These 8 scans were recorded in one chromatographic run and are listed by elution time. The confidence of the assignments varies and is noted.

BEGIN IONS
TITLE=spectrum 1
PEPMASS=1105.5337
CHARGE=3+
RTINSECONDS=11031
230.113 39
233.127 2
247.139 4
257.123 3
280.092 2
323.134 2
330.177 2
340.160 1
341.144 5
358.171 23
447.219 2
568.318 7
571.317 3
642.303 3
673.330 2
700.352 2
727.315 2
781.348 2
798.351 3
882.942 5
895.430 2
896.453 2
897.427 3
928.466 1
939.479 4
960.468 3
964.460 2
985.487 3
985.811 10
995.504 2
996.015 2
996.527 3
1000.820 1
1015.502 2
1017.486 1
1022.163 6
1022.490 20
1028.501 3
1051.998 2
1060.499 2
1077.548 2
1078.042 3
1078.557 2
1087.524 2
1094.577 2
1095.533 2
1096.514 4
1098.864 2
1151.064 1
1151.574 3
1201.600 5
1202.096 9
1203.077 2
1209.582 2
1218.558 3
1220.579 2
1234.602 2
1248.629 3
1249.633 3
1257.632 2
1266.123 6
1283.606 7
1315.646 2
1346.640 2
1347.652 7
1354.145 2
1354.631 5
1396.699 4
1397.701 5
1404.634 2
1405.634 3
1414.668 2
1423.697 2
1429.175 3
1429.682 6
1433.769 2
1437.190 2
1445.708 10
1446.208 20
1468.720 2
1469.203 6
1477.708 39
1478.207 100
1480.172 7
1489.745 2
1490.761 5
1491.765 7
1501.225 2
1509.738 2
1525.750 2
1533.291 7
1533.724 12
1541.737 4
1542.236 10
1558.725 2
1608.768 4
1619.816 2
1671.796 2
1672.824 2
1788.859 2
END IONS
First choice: TQQPYYETM[Oxidation]YILRPDIPEEEVESHVTK picked at isotope +3 (0.99)
Matched intensity: 65%
Bonds covered: 18 of 26
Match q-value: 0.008
Measured neutral mass: 3313.579 Da (M+3 peak)
Order taken from the database: T1-Q2, P14-D15, P17-E19, E20-V21, H24-K27
Peak assignments: 1478.207 y24^2 M+1 | 1477.708 y24^2 | 230.113 b2 | 358.171 b3 | 1446.208 y24-64^2 M+1 | 1542.236 y25^2 M+1 | 1445.708 y24-64^2 | 1202.096 y20^2 M+1 | 1347.652 y22^2 | 1283.606 y11 | 1429.682 y23^2 M+1 | 1266.123 y21^2 | 1469.203 y24-17^2 | 882.942 y15^2 | 1201.600 y20^2 | 1397.701 y12 M+1 | 341.144 b3-17 | 1396.699 y12 | 1608.768 y14 | 1541.737 y25^2 | 939.479 y16^2 | 571.317 y5 | 642.303 y11^2 | 1078.042 y18^2 M+1 | 1151.574 y19^2 M+1 | 1429.175 y23^2 | 1405.634 b23-18^2 | 700.352 y6 | 996.015 y17^2 | 1468.720 y24-18^2 | 781.348 b6 | 1077.548 y18^2 | 1098.864 p-17^3 | 330.177 a3 | 1414.668 b23^2 | 1315.646 y22-64^2 | 1509.738 y25-64^2 | 340.160 b3-18 | 928.466 y8 | 1151.064 y19^2

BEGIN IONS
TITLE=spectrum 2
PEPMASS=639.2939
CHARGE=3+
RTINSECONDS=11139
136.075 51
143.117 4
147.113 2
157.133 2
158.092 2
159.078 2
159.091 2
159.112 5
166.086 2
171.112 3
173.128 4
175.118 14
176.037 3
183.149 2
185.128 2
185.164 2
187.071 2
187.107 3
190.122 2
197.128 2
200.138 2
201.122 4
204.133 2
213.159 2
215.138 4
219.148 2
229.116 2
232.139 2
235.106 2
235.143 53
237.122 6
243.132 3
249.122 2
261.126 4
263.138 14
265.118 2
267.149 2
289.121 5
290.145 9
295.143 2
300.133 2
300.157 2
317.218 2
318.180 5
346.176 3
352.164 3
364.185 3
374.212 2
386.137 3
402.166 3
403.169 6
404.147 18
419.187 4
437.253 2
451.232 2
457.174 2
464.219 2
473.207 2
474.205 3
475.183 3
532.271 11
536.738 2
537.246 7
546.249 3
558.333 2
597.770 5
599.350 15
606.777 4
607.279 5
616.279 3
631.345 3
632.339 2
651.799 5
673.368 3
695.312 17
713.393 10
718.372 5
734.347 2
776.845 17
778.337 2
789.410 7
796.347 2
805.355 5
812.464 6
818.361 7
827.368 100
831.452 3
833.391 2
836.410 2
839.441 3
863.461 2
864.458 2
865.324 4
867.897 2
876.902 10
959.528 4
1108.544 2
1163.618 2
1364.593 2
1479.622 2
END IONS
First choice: YVTYSAFTGDASVLEDR with a sodium ion in place of a proton (+21.982 Da) (unlocalised) (0.90)
Measured neutral mass: 1914.860 Da
Peak assignments: 827.368 y15^2 | 235.143 a2 | 136.075 immonium Y | 695.312 y13^2 | 776.845 y14^2 | 263.138 b2 | 175.118 y1 | 532.271 y4 | 876.902 y16^2 | 290.145 y2 | 789.410 y7 | 818.361 y15-18^2 | 237.122 TY-28 internal | 607.279 y11-18^2 | 718.372 y6 | 651.799 y12^2 | 159.112 SV-28 internal | 419.187 y3 | 215.138 LE-28 internal | 201.122 VT internal | 173.128 VT-28 internal | 631.345 y5 | 346.176 b3-18 | 364.185 b3 | 187.107 SV internal | 243.132 LE internal | 616.279 y11^2 | 159.078 SA internal | 867.897 y16-18^2 | 213.159 VL internal | 185.164 VL-28 internal | 265.118 TY internal | 249.122 FT internal | 158.092 y1-17

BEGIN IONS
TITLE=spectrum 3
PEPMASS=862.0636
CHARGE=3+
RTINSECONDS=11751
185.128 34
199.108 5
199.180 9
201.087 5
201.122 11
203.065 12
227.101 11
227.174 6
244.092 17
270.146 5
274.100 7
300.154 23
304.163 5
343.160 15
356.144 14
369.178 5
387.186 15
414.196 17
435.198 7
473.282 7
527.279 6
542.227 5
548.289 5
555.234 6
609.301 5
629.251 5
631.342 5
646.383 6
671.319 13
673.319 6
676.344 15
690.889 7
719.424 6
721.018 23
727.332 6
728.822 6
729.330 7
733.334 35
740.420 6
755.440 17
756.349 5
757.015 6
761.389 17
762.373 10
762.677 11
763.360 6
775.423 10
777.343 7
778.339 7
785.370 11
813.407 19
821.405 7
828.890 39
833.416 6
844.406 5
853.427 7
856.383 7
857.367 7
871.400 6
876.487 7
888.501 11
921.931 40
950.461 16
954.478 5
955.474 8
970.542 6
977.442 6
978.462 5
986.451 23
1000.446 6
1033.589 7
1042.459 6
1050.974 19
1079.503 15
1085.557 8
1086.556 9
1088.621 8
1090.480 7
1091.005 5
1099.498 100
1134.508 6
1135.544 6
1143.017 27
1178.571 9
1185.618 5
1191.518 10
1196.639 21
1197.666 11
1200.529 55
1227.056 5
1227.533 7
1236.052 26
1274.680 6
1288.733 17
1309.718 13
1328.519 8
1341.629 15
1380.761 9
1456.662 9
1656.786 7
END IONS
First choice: LADTTAAELERFVC[Carbamidomethyl]GANTSNEHR + a sodium ion in place of a proton (+21.982 Da) (site open) (0.40)
Measured neutral mass: 2583.169 Da
Peak assignments: 1200.529 y21^2 | 828.890 b15^2 | 185.128 b2 | 1143.017 y20^2 | 1236.052 y22^2 | 300.154 b3 | 1191.518 y21-18^2 | 856.383 p-17^3 | 1134.508 y20-17^2 | 1227.056 y22-18^2

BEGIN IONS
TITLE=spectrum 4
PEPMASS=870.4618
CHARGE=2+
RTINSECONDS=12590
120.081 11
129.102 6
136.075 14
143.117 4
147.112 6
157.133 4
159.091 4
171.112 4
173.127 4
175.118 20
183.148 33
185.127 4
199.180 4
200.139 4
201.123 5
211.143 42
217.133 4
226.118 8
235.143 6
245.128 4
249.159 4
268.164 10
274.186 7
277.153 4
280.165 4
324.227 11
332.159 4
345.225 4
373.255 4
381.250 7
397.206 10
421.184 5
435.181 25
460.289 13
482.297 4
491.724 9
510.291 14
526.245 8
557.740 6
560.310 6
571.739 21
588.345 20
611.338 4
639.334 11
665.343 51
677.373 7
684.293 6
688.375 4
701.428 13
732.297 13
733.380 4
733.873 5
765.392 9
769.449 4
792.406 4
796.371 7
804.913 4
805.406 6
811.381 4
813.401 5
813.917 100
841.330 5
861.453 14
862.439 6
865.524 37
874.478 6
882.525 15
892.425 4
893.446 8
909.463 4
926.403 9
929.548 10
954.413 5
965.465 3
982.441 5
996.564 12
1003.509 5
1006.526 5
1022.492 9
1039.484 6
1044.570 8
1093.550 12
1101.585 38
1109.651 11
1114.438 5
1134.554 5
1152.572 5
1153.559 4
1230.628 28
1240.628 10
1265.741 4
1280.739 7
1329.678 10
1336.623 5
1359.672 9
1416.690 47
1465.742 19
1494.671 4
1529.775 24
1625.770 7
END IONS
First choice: LPLGEEGDDLIQSVVR (0.99)
Matched intensity: 51%
Bonds covered: 15 of 15
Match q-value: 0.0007
Measured neutral mass: 1738.909 Da
Order taken from the database: none
Peak assignments: 813.917 y15^2 | 1416.690 y13 | 211.143 b2 | 1101.585 y10 | 183.148 a2 | 1230.628 y11 | 1529.775 y14 | 588.345 y5 | 175.118 y1 | 510.291 b5 | 861.453 p-18^2 | 701.428 y6 | 460.289 y4 | 324.227 b3 | 639.334 b6 | 397.206 PLGE internal | 268.164 PLG internal | 926.403 b9 | 1359.672 y12 | 765.392 y14^2 | 526.245 PLGEE internal | 1044.570 y9 | 381.250 b4 | 274.186 y2 | 1039.484 b10 | 805.406 y15-17^2 | 1134.554 b11-18 | 1152.572 b11 | 611.338 a6 | 811.381 b8 | 482.297 a5 | 171.112 LG internal | 373.255 y3 | 143.117 LG-28 internal | 804.913 y15-18^2

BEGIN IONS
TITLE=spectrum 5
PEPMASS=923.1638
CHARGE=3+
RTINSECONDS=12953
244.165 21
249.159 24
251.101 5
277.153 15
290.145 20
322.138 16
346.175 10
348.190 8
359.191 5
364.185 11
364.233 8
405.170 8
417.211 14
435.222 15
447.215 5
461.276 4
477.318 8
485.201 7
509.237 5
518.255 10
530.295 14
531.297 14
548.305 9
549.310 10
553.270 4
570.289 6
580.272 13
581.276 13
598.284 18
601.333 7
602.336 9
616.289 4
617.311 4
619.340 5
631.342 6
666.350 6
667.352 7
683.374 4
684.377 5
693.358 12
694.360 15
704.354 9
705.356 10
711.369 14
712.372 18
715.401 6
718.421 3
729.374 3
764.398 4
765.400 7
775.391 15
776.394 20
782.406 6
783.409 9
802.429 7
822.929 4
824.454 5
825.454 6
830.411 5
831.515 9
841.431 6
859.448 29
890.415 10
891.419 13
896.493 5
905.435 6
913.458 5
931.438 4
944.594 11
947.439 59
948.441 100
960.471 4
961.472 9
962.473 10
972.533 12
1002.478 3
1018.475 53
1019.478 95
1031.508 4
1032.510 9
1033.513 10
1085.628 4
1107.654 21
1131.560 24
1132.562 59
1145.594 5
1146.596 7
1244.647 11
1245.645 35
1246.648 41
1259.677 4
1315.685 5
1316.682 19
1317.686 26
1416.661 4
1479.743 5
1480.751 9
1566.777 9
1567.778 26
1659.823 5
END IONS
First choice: LHLIPSGILYPDTTC[Carbamidomethyl]LIGSGTVVDPK picked at isotope +1 (0.90)
Matched intensity: 18%
Bonds covered: 14 of 25
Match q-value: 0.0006
Measured neutral mass: 2766.470 Da (M+1 peak)
Order taken from the database: L1-L3, P5-G7, P11-T14, G20-V23, P25-K26
Peak assignments: 1246.648 y12 M+1 | 1245.645 y12 | 859.448 y9 | 1107.654 b10 | 244.165 y2 | 972.533 y10 | 944.594 b9 | 831.515 b8 | 364.233 b3 | 477.318 b4 | 802.429 y8 | 715.401 y7 | 841.431 b15^2 | 1659.823 y16 | 830.411 y16^2 | 359.191 y3 | 1145.594 y22^2 | 1085.628 y11 | 718.421 b7

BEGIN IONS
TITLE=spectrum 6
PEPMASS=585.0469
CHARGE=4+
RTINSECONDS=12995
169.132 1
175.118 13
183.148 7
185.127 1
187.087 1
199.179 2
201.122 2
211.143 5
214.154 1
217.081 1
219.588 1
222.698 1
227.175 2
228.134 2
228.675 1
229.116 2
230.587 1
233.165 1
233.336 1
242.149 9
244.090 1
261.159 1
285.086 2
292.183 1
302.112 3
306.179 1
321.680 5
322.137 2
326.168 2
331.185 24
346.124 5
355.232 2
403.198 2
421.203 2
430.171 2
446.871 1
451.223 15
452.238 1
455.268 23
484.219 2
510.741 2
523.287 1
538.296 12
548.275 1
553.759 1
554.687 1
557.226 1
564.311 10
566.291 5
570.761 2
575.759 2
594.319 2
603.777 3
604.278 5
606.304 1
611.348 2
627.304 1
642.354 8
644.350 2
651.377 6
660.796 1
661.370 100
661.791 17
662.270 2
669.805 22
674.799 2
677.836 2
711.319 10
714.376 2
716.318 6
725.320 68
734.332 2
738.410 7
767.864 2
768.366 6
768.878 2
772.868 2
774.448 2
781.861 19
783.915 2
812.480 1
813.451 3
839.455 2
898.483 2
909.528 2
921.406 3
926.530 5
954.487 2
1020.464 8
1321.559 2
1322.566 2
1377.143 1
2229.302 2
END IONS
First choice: TDEVHTTHVWDQLIPIFER picked at isotope +1 (0.99)
Matched intensity: 61%
Bonds covered: 12 of 18
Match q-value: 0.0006
Measured neutral mass: 2336.158 Da (M+1 peak)
Order taken from the database: T1-D2, V4-H8, F17-E18
Peak assignments: 661.370 y5 | 725.320 b12^2 | 331.185 y5^2 | 781.861 b13^2 | 451.223 y3 | 175.118 y1 | 564.311 y4 | 242.149 QL internal | 1020.464 b9 | 183.148 IP-28 internal | 716.318 b12-18^2 | 604.278 b10^2 M+1 | 211.143 IP internal | 346.124 b3 | 603.777 b10^2 | 302.112 WD internal | 921.406 b8 | 510.741 b9^2 | 227.175 LI internal | 355.232 QLI internal | 1322.566 b11 M+1 | 1321.559 b11 | 201.122 EV-28 internal | 199.179 LI-28 internal | 229.116 EV internal | 430.171 WDQ internal | 774.448 y6 | 217.081 b2 | 214.154 QL-28 internal | 261.159 IF internal | 233.165 IF-28 internal | 244.090 DQ internal

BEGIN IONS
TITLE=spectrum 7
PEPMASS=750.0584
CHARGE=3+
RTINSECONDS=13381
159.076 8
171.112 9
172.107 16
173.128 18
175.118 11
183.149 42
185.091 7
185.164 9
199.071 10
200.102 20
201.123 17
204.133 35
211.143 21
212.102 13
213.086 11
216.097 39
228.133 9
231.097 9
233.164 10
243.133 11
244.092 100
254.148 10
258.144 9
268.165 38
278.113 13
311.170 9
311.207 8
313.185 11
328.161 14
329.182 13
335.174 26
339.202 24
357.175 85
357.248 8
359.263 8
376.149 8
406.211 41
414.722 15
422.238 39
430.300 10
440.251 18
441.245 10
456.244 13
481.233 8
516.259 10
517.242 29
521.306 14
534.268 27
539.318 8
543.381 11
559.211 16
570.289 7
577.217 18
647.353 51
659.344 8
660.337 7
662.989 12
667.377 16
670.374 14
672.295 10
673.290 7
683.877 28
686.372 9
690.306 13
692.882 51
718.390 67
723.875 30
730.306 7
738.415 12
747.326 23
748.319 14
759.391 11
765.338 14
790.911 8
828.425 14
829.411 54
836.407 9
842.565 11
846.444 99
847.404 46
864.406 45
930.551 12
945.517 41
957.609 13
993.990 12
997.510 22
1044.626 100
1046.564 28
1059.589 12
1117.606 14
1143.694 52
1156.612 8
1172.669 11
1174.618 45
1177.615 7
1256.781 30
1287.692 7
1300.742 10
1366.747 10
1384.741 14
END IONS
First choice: ETYNSLGVPIGATVQAIQAMK[Carbamidomethyl] (0.70) / ETYNSLGVPIGATVQAIQAM[Carbamidomethyl]K (0.05)
The doubt is over which residue is modified.
Measured neutral mass: 2247.153 Da
Peak assignments for the leading candidate: 846.444 y7 | 718.390 y6 | 692.882 y13^2 | 647.353 y5 | 1174.618 y11 | 864.406 b8 | 406.211 y3 | 945.517 y8 | 268.165 PIG internal | 204.133 y1 | 517.242 y4-17 | 683.877 y13-18^2 | 1046.564 y9 | 534.268 y4 | 335.174 y2 | 339.202 PIGA internal | 747.326 b7-18 | 577.217 b5-18 | 440.251 PIGAT internal | 765.338 b7 | 748.319 b7-17 | 1117.606 y10 | 690.306 b6-18 | 329.182 TVQ internal | 313.185 QAI internal | 213.086 b2-18 | 441.245 QAIQ internal | 254.148 GVP internal | 516.259 y4-18 | 1366.747 y13-18 | 231.097 b2 | 311.170 TVQ-18 internal | 836.407 a8 | 258.144 SLG internal | 539.318 PIGATV internal | 1156.612 y11-18 | 376.149 b3-18 | 1287.692 y12

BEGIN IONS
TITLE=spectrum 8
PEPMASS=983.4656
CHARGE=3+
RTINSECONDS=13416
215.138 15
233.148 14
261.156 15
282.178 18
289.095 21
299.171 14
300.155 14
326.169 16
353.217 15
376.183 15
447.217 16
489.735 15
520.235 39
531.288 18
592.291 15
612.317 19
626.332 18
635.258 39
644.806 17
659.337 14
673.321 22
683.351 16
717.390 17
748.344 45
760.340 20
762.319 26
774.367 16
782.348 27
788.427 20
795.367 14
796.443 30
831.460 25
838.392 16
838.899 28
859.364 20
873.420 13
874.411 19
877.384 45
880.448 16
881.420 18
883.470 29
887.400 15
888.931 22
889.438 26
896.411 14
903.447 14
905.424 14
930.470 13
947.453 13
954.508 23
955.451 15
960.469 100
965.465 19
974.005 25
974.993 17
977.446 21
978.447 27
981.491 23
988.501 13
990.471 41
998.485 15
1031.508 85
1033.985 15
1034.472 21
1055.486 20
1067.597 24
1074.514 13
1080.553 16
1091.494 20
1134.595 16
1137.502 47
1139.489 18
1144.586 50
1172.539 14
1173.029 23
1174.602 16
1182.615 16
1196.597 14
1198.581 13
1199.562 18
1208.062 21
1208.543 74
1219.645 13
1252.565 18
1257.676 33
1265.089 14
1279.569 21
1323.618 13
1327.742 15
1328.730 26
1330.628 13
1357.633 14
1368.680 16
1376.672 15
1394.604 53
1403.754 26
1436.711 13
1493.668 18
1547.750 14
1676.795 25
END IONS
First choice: IAPALC[Carbamidomethyl]GLSALDQ[Deamidated]GSVDAAM[Oxidation]LELDGSDNK (0.55) / IAPALC[Carbamidomethyl]GLSALDQGSVDAAM[Oxidation]LELDGSDNK picked at isotope +1 (0.35)
A deamidated peptide is hard to tell from a heavier isotope of the unmodified one.
Measured neutral mass: 2947.375 Da
Peak assignments for the leading candidate: 1208.543 y11 | 1394.604 y13 | 1137.502 y10 | 748.344 y7 | 877.384 y8 | 990.471 y9 | 520.235 y5 | 635.258 y6 | 796.443 b8 | 883.470 b9 | 782.348 y15-17^2 | 1067.597 b11 | 954.508 b10 | 977.446 p-18^3 | 1279.569 y12 | 859.364 y8-18 | 612.317 PALC[Carbamidomethyl]GL internal | 626.332 b6 | 282.178 b3 | 1493.668 y14 | 1368.680 b14 | 1182.615 b12 | 683.351 b7 | 261.156 y2 | 353.217 b4 | 376.183 y3 | 300.155 ALD internal

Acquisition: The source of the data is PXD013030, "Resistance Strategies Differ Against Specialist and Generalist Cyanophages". Conditions of this sample: organism: Synechococcus; treatment: cyanophage infection. The enzyme used for digestion was trypsin. The peptide ions were fragmented by HCD; the mass spectrometer was Q Exactive.